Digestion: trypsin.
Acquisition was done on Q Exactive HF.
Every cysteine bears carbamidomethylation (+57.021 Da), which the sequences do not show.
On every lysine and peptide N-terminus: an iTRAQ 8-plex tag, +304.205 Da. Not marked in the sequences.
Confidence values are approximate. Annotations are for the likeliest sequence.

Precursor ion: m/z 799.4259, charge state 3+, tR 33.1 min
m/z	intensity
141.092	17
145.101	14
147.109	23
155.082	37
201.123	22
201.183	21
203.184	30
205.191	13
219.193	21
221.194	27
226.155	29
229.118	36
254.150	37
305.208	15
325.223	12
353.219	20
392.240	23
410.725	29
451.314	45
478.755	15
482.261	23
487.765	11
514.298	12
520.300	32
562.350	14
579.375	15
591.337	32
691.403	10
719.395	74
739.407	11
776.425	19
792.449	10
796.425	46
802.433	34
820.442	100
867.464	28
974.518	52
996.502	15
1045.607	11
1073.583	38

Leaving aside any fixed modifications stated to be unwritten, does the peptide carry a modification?
Negative.

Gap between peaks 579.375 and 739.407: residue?
The match is cysteine (C) with carbamidomethylation: gap 160.032, residue mass 160.031.

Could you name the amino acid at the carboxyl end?
K = lysine.

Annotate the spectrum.
| m/z | ion |
|---|---|
| 451.314 | y1+ +K |
| 579.375 | y2+ +Q |
| 739.407 | y3+ +C |
| 796.425 | y4+ +G |
| 867.464 | y5+ +A |
| 996.502 | y6+ +E |
| 392.240 | b1+ +S |
| 520.300 | b2+ +Q |
| 591.337 | b3+ +A |
| 719.395 | b4+ +Q |
| 820.442 | b5+ +T |
| 974.518 | b7+ +PG |
| 1073.583 | b8+ +V |
| 562.350 | y2-NH3+ |
| 802.433 | b5-H2O+ |
| 691.403 | a4+ |
| 792.449 | a5+ |
| 155.082 | internal-PG |
| 201.123 | internal-VE-CO |
| 229.118 | internal-VE |
| 254.150 | internal-PGV |
| 353.219 | internal-PGVV |
| 482.261 | internal-PGVVE |
| 305.208 | cleaved tag |

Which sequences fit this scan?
{"SQAQTPGVVEVEAGCQK": 0.99}

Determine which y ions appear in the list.
y1, y2, y3, y4, y5 and y6.

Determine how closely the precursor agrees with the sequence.
Calc. m/z 799.4282, error -2.8 ppm.

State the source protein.
Macrophage mannose receptor 1 (MRC1, A0A452FV13), residues 490 to 506.

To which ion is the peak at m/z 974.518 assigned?
m/z 974.518: b7+, the first 7 residues (SQAQTPG), charge 1+.